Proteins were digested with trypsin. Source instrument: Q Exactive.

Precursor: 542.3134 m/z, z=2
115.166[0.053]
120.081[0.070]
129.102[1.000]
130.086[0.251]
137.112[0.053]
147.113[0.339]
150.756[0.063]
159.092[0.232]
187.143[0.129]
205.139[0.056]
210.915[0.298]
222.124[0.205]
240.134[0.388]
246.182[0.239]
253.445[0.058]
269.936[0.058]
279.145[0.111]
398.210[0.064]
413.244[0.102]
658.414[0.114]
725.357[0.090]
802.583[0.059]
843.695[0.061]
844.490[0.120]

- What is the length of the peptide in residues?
  9 residues.

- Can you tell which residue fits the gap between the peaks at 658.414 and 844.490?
  Gap: 186.076 | Match: tryptophan (W) | Residue mass: 186.079

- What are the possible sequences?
  [Gln->pyro-Glu]-QKWADLIVK (almost certain)

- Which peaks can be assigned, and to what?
  129.102 is y1-H2O | 240.134 is b2 | 147.113 is y1 | 130.086 is y1-NH3 | 246.182 is y2 | 159.092 is W immonium | 222.124 is b2-H2O | 844.490 is y7 | 658.414 is y6 | 725.357 is b6